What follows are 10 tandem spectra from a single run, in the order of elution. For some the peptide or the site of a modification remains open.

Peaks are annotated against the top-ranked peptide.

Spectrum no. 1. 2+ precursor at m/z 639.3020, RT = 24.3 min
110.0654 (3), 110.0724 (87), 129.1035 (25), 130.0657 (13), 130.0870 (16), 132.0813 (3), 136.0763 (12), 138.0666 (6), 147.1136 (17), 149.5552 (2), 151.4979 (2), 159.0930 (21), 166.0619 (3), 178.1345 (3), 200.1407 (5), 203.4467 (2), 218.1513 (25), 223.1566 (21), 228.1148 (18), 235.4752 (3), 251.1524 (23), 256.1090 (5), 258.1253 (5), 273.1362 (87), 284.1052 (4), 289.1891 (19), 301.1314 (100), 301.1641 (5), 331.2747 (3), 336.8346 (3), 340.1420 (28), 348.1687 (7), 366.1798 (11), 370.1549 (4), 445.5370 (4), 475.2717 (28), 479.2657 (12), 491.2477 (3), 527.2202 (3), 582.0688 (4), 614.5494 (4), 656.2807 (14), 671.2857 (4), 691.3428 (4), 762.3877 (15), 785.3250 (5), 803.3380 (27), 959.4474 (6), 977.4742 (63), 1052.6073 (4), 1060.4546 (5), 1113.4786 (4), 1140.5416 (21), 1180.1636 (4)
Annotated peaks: 147.1136 [y1 +K] | 218.1513 [y2 +A] | 289.1891 [y3 +A] | 475.2717 [y4 +W] | 691.3428 [y6 +SE] | 762.3877 [y7 +A] | 977.4742 [y9 +SQ] | 1140.5416 [y10 +Y] | 301.1314 [b2 +HY] | 803.3380 [b7] | 1060.4546 [b9 +WA] | 129.1035 [y1-H2O] | 130.0870 [y1-NH3] | 200.1407 [y2-H2O] | 370.1549 [b3-H2O] | 656.2807 [b6-H2O] | 785.3250 [b7-H2O] | 1113.4786 [b10-H2O] | 273.1362 [a2] | 258.1253 [internal WA] | 110.0724 [imm(H)] | 136.0763 [imm(Y)] | 159.0930 [imm(W)]
Plausible peptides:
#1 HYSQASEWAAK (near certain)
PTMs: none; Theoretical neutral mass: 1276.5836 Da; Protein: Glucosamine-6-phosphate deaminase 1 (GNPDA1, P46926); Taxon: Homo sapiens; Stretches of unproven order: S3-Q4, S6-E7

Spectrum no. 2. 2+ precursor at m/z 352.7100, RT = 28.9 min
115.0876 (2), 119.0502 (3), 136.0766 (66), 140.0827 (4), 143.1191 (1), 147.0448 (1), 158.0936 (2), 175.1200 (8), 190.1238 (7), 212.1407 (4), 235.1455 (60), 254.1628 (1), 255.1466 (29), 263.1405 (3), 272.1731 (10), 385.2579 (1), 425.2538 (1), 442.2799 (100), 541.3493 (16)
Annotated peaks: 175.1200 [y1 +R] | 272.1731 [y2 +P] | 385.2579 [y3 +L] | 442.2799 [y4 +G] | 541.3493 [y5 +V] | 263.1405 [b2 +YV] | 158.0936 [y1-NH3] | 254.1628 [y2-H2O] | 255.1466 [y2-NH3] | 425.2538 [y4-NH3] | 235.1455 [a2] | 136.0766 [imm(Y)]
Plausible peptides:
#1 YVGLPR (likely)
#2 YVGIPR (long shot)
The I/L forms fit the peaks equally well.

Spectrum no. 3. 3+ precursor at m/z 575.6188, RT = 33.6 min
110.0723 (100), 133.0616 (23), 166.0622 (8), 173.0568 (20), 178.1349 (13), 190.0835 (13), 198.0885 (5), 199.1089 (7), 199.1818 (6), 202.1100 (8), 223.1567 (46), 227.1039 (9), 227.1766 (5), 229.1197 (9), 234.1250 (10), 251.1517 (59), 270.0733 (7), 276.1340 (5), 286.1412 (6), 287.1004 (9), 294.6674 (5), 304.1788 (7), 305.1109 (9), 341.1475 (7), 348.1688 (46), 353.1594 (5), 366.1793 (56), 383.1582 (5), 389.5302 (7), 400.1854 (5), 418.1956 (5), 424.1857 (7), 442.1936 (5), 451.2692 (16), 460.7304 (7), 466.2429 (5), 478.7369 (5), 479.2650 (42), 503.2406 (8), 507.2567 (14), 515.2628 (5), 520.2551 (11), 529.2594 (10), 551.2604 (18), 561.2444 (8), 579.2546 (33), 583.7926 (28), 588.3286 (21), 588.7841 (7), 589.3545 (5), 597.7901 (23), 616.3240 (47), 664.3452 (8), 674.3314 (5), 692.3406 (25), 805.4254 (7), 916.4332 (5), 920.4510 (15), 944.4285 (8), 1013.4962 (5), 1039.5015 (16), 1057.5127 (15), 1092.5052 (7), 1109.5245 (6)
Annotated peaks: 133.0616 [y1 +N] | 190.0835 [y2 +G] | 305.1109 [y3 +D] | 418.1956 [y4 +L] | 1109.5245 [y10] | 251.1517 [b2 +HI] | 366.1793 [b3 +D] | 479.2650 [b4 +I] | 616.3240 [b5 +H] | 478.7369 [b8^2+ +PEN] | 1057.5127 [b9 +T] | 529.2594 [b9^2+] | 597.7901 [b10^2+ +H] | 173.0568 [y2-NH3] | 287.1004 [y3-H2O] | 400.1854 [y4-H2O] | 1092.5052 [y10-NH3] | 348.1688 [b3-H2O] | 1039.5015 [b9-H2O] | 520.2551 [b9-H2O^2+] | 588.7841 [b10-H2O^2+] | 223.1567 [a2] | 451.2692 [a4] | 588.3286 [a5] | 199.1089 [internal PE-CO] | 199.1818 [internal IL-CO] | 227.1039 [internal PE] | 227.1766 [internal IL] | 229.1197 [internal ID] | 286.1412 [internal LDG] | 341.1475 [internal PEN] | 353.1594 [internal NTH] | 442.1936 [internal PENT] | 466.2429 [internal NTHI] | 579.2546 [internal PENTH] | 692.3406 [internal PENTHI] | 110.0723 [imm(H)]
Plausible peptides:
#1 HIDIHPENTHILDGN (near certain)
PTMs: none; Theoretical neutral mass: 1723.8278 Da; Protein: Glucosamine-6-phosphate deaminase 1 (GNPDA1, P46926); Taxon: Homo sapiens; Stretches of unproven order: H1-I2, P6-N8

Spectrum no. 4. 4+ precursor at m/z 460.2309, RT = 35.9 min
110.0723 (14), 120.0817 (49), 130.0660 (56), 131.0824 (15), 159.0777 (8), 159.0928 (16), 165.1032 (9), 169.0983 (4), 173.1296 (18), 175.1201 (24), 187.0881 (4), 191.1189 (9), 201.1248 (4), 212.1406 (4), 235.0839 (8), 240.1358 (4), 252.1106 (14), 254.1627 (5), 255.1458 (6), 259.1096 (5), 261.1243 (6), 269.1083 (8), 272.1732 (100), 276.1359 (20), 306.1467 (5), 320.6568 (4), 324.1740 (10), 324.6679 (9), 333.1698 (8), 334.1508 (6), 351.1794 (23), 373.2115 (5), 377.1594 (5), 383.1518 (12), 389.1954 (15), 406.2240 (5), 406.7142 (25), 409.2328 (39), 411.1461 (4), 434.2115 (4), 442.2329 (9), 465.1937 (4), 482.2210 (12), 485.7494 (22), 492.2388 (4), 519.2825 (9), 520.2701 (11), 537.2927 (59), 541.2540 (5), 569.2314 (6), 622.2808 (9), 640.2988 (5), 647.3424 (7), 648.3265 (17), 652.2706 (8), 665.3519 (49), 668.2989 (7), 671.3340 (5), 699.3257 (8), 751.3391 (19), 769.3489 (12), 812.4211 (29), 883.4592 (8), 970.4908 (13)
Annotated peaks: 175.1201 [y1 +R] | 272.1732 [y2 +P] | 409.2328 [y3 +H] | 537.2927 [y4 +Q] | 665.3519 [y5 +Q] | 812.4211 [y6 +F] | 406.7142 [y6^2+] | 883.4592 [y7 +A] | 442.2329 [y7^2+] | 970.4908 [y8 +S] | 485.7494 [y8^2+] | 351.1794 [b3 +VNH] | 482.2210 [b4 +M] | 668.2989 [b5 +W] | 769.3489 [b6 +T] | 254.1627 [y2-H2O] | 255.1458 [y2-NH3] | 519.2825 [y4-H2O] | 520.2701 [y4-NH3] | 648.3265 [y5-NH3] | 324.6679 [y5-NH3^2+] | 333.1698 [b3-H2O] | 334.1508 [b3-NH3] | 465.1937 [b4-NH3] | 751.3391 [b6-H2O] | 131.0824 [internal SA-CO] | 159.0777 [internal SA] | 173.1296 [internal TV-CO] | 201.1248 [internal TV] | 252.1106 [internal NH] | 269.1083 [internal HM] | 276.1359 [internal FQ] | 306.1467 [internal SAF] | 383.1518 [internal NHM] | 541.2540 [internal FQQH] | 569.2314 [internal NHMW] | 110.0723 [imm(H)] | 120.0817 [imm(F)] | 159.0928 [imm(W)]
Plausible peptides:
#1 VNHMWTVSAFQQHPR (near certain)
PTMs: none; Theoretical neutral mass: 1836.8842 Da; Stretches of unproven order: V1-H3

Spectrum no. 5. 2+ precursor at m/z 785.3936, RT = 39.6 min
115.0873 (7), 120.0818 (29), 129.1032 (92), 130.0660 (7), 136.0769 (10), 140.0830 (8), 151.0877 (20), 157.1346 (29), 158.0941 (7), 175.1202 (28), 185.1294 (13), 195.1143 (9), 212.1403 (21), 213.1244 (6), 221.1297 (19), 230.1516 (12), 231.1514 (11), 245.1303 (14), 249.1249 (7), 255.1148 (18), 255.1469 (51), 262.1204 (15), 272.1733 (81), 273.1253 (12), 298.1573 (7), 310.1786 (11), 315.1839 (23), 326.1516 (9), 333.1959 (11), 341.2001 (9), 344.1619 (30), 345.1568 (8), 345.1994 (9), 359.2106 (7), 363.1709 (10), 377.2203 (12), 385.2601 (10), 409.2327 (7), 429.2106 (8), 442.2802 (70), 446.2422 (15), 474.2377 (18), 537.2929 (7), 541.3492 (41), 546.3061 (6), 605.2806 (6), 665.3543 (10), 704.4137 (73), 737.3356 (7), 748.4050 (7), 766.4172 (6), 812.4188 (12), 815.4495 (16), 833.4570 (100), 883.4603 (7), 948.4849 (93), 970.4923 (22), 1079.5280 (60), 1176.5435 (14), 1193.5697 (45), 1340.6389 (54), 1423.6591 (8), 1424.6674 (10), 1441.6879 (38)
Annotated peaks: 175.1202 [y1 +R] | 272.1733 [y2 +P] | 385.2601 [y3 +L] | 442.2802 [y4 +G] | 541.3492 [y5 +V] | 704.4137 [y6 +Y] | 833.4570 [y7 +E] | 948.4849 [y8 +D] | 1079.5280 [y9 +M] | 1193.5697 [y10 +N] | 1340.6389 [y11 +F] | 1441.6879 [y12 +T] | 230.1516 [b2 +KT] | 377.2203 [b3 +F] | 737.3356 [b6 +NMD] | 158.0941 [y1-NH3] | 255.1469 [y2-NH3] | 815.4495 [y7-H2O] | 1176.5435 [y10-NH3] | 1424.6674 [y12-NH3] | 212.1403 [b2-H2O] | 213.1244 [b2-NH3] | 359.2106 [b3-H2O] | 474.2377 [b4-NH3] | 605.2806 [b5-NH3] | 221.1297 [internal TF-CO] | 249.1249 [internal TF] | 262.1204 [internal FN] | 345.1568 [internal TFN-H2O] | 363.1709 [internal TFN] | 120.0818 [imm(F)] | 136.0769 [imm(Y)]
Plausible peptides:
#1 KTFNMDEYVGLPR (near certain)
PTMs: none; Theoretical neutral mass: 1568.7657 Da; Stretches of unproven order: none

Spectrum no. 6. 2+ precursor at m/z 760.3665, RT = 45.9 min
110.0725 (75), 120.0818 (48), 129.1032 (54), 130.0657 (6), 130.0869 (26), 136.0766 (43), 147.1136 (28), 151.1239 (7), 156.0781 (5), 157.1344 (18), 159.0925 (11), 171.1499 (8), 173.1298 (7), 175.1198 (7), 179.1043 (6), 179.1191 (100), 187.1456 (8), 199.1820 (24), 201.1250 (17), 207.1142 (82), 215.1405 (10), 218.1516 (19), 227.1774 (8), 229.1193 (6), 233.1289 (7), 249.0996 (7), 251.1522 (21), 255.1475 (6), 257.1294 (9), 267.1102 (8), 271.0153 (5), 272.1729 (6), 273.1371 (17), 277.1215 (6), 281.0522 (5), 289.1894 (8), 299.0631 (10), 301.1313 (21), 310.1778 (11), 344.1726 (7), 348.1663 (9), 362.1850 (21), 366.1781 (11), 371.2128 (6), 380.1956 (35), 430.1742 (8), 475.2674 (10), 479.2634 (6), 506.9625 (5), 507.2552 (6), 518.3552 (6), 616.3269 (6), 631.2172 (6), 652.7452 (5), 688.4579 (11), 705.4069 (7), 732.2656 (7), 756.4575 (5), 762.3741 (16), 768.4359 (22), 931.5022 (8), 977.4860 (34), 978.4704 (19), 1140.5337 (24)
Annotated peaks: 147.1136 [y1 +K] | 218.1516 [y2 +A] | 289.1894 [y3 +A] | 475.2674 [y4 +W] | 762.3741 [y7 +ASE] | 977.4860 [y9 +SQ] | 1140.5337 [y10 +Y] | 380.1956 [b3 +LEH] | 129.1032 [y1-H2O] | 130.0869 [y1-NH3] | 201.1250 [y2-NH3] | 362.1850 [b3-H2O] | 215.1405 [a2] | 430.1742 [internal EHY] | 110.0725 [imm(H)] | 136.0766 [imm(Y)] | 159.0925 [imm(W)]
Plausible peptides:
#1 LEHYSQASEWAAK (near certain)
PTMs: none; Theoretical neutral mass: 1518.7103 Da; Protein: Glucosamine-6-phosphate deaminase 1 (GNPDA1, P46926); Taxon: Homo sapiens; Stretches of unproven order: L1-H3, S5-Q6, A7-E9

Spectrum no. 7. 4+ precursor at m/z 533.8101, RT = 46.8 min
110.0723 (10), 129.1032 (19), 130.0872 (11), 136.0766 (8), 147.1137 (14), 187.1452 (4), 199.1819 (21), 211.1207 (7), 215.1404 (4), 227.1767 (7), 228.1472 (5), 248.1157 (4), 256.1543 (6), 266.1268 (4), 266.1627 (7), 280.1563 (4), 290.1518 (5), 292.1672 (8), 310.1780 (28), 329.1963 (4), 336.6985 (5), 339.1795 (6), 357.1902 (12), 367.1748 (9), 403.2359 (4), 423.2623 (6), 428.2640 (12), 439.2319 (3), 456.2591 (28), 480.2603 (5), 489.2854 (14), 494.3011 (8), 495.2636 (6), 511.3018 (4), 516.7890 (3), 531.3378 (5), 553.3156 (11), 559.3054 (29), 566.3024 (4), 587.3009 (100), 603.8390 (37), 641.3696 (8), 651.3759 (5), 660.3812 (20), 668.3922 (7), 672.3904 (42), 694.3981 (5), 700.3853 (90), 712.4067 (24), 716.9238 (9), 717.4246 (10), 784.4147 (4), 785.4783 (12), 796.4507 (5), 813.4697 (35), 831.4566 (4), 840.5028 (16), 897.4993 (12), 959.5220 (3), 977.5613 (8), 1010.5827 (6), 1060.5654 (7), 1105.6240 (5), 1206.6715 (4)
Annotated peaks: 147.1137 [y1 +K] | 310.1780 [y2 +Y] | 423.2623 [y3 +L] | 494.3011 [y4 +A] | 641.3696 [y5 +F] | 712.4067 [y6 +A] | 840.5028 [y7 +K] | 977.5613 [y8 +H] | 489.2854 [y8^2+] | 1105.6240 [y10 +GA] | 553.3156 [y10^2+] | 1206.6715 [y11 +T] | 603.8390 [y11^2+] | 660.3812 [y12^2+ +I] | 716.9238 [y13^2+ +L] | 228.1472 [b2 +AR] | 357.1902 [b3 +E] | 456.2591 [b4 +V] | 587.3009 [b5 +M] | 700.3853 [b6 +I] | 813.4697 [b7 +L] | 129.1032 [y1-H2O] | 130.0872 [y1-NH3] | 292.1672 [y2-H2O] | 651.3759 [y12-H2O^2+] | 211.1207 [b2-NH3] | 339.1795 [b3-H2O] | 439.2319 [b4-NH3] | 796.4507 [b7-NH3] | 1010.5827 [b9-NH3] | 329.1963 [a3] | 428.2640 [a4] | 559.3054 [a5] | 672.3904 [a6] | 785.4783 [a7] | 187.1452 [internal IT-CO] | 199.1819 [internal IL-CO] | 215.1404 [internal IT] | 227.1767 [internal IL] | 266.1268 [internal GAH] | 266.1627 [internal HK] | 290.1518 [internal AFA] | 367.1748 [internal TGAH] | 403.2359 [internal AFAL] | 495.2636 [internal FALY] | 110.0723 [imm(H)] | 136.0766 [imm(Y)] | 717.4246 [y13^2+ 13C]
Plausible peptides:
#1 AREVMILITGAHKAFALYK (near certain)
PTMs: none; Theoretical neutral mass: 2131.1976 Da; Stretches of unproven order: A1-R2, G10-A11

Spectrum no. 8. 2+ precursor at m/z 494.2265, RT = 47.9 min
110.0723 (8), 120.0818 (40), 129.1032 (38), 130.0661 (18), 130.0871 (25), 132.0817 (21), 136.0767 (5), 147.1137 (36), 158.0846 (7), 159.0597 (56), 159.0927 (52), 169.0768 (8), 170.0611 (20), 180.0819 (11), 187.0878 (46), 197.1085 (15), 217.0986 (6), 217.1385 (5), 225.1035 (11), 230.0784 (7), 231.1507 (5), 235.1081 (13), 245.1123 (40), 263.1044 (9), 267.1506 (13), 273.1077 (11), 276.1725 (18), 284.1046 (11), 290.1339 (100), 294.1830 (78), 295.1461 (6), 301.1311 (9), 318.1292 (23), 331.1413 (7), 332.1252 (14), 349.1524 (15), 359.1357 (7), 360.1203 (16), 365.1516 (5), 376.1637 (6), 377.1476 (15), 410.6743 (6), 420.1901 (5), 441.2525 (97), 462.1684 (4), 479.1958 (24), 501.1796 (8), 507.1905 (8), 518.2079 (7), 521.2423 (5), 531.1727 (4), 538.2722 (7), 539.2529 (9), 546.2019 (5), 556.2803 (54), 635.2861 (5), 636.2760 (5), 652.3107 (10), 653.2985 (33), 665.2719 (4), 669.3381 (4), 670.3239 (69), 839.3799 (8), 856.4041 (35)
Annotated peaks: 147.1137 [y1 +K] | 294.1830 [y2 +F] | 441.2525 [y3 +F] | 556.2803 [y4 +N[Deamidated]] | 670.3239 [y5 +N] | 856.4041 [y6 +W] | 318.1292 [b2 +MW] | 129.1032 [y1-H2O] | 130.0871 [y1-NH3] | 276.1725 [y2-H2O] | 538.2722 [y4-H2O] | 539.2529 [y4-NH3] | 653.2985 [y5-NH3] | 839.3799 [y6-NH3] | 420.1901 [y6-NH3^2+] | 290.1339 [a2] | 230.0784 [internal NN[Deamidated]] | 235.1081 [internal N[Deamidated]F-CO] | 263.1044 [internal N[Deamidated]F] | 267.1506 [internal FF-CO] | 295.1461 [internal FF] | 301.1311 [internal WN] | 377.1476 [internal NN[Deamidated]F] | 120.0818 [imm(F)] | 159.0927 [imm(W)]
Plausible peptides:
#1 MWNN[Deamidated]FFK (very likely)
PTMs: deamidation on N4; Theoretical neutral mass: 986.4320 Da; Stretches of unproven order: none

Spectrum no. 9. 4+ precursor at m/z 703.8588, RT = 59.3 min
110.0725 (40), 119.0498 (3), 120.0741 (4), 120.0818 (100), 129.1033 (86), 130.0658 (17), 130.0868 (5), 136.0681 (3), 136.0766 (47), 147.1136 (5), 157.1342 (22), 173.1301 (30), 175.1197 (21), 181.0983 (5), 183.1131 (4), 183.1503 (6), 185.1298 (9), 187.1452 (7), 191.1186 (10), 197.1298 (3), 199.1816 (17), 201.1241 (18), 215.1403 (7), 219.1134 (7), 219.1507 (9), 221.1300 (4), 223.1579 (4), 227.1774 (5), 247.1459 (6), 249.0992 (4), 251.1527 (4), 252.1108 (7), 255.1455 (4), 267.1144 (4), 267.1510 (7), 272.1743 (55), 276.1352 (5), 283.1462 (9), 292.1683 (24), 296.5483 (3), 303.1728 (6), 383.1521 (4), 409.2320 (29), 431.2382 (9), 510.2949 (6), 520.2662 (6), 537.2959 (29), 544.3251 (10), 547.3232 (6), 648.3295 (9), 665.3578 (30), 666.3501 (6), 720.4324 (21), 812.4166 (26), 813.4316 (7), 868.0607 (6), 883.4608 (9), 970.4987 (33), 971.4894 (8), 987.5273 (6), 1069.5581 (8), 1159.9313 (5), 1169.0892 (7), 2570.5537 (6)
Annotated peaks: 175.1197 [y1 +R] | 272.1743 [y2 +P] | 409.2320 [y3 +H] | 537.2959 [y4 +Q] | 665.3578 [y5 +Q] | 812.4166 [y6 +F] | 883.4608 [y7 +A] | 970.4987 [y8 +S] | 1069.5581 [y9 +V] | 1169.0892 [y20^2+] | 185.1298 [b2 +AL] | 547.3232 [b5 +YKA] | 255.1455 [y2-NH3] | 520.2662 [y4-NH3] | 648.3295 [y5-NH3] | 157.1342 [a2] | 173.1301 [internal TV-CO] | 183.1131 [internal TV-H2O] | 191.1186 [internal AF-CO] | 201.1241 [internal TV] | 219.1134 [internal AF] | 252.1108 [internal NH] | 276.1352 [internal FQ] | 292.1683 [internal YK] | 383.1521 [internal NHM] | 110.0725 [imm(H)] | 120.0818 [imm(F)] | 136.0766 [imm(Y)]
Plausible peptides:
#1 ALYKAIEEGVNHMWTVSAFQQHPR (very likely)
PTMs: none; Theoretical neutral mass: 2811.3915 Da; Stretches of unproven order: A1-L2, Y3-K4, I6-T15

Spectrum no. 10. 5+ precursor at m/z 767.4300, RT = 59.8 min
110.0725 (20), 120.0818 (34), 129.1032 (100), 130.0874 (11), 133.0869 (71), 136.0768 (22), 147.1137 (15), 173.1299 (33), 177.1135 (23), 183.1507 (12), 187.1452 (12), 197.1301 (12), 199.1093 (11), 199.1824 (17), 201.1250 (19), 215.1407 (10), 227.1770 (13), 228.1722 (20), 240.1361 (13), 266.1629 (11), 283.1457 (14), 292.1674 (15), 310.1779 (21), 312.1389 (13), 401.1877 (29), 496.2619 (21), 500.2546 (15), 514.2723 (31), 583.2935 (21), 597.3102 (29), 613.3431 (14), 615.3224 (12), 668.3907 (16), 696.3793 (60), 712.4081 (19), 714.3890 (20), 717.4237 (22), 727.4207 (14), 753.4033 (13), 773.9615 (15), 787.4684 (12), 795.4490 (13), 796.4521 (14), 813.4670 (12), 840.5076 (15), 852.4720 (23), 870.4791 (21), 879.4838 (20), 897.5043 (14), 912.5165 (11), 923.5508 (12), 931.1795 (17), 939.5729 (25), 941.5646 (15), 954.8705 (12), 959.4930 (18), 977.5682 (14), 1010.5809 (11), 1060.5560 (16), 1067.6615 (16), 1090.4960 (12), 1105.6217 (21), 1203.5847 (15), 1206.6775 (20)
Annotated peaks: 147.1137 [y1 +K] | 310.1779 [y2 +Y] | 712.4081 [y6] | 840.5076 [y7 +K] | 977.5682 [y8 +H] | 1105.6217 [y10 +GA] | 1206.6775 [y11 +T] | 931.1795 [y26^3+] | 129.1032 [y1-H2O] | 130.0874 [y1-NH3] | 292.1674 [y2-H2O] | 110.0725 [imm(H)] | 120.0818 [imm(F)] | 136.0768 [imm(Y)]
Plausible peptides:
#1 TKVPTMALTVGVGTVMDAREVMILITGAHKAFALYK (toss-up)

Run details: Source species: Homo sapiens. Fragmentation was carried out by HCD.